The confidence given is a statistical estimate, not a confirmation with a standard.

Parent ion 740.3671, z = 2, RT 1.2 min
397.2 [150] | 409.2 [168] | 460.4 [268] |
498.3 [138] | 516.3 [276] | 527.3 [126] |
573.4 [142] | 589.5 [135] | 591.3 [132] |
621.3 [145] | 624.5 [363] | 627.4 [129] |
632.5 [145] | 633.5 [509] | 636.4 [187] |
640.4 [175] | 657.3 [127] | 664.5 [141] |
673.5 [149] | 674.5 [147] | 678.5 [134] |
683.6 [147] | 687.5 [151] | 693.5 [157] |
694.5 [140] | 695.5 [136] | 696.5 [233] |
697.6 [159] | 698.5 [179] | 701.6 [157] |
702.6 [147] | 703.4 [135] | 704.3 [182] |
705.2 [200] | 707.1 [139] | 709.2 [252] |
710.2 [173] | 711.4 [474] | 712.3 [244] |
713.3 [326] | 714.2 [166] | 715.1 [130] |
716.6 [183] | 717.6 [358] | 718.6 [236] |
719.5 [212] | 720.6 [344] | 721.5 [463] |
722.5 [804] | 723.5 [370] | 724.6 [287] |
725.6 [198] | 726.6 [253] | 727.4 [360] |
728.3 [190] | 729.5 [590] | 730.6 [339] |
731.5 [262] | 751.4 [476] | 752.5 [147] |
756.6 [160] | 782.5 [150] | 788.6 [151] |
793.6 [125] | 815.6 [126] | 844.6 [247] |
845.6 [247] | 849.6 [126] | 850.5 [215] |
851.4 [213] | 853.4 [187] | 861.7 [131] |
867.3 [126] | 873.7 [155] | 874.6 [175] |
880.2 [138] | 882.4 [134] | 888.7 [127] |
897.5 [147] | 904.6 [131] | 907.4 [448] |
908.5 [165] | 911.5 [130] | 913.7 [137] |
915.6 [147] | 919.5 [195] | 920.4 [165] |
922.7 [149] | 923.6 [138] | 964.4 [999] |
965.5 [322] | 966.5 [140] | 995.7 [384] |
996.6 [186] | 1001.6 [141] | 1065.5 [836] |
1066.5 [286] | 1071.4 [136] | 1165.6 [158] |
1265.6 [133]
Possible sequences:
1) N(+0.98)VSLTGGVDNLFDK (very strong)
Modifications: deamidation on N1
Formula: C64H102N16O24
Calculated mass: 1478.7253 Da
Intensity explained: 32%
Measured neutral mass: 1478.720 Da
Ion assignments:
- 964.4: y9
- 1065.5: y10
- 729.5: b8
- 633.5: y12++
- 751.4: y6
- 711.4: b8-H2O
- 907.4: y8
- 730.6: b8 M+1
- 965.5: y9 M+1
- 1066.5: y10 M+1
- 516.3: b5
- 850.5: y7
- 636.4: y5
- 409.2: y3
- 908.5: y8 M+1
- 397.2: b4-H2O
- 752.5: y6 M+1
- 573.4: b6
- 498.3: b5-H2O
- 1071.4: b11
- 1265.6: y12

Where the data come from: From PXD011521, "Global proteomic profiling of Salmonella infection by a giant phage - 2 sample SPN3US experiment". Protease used: trypsin. The mass spectrometer used for acquisition was LTQ Orbitrap Velos. Fragment tolerance: 0.5 m/z.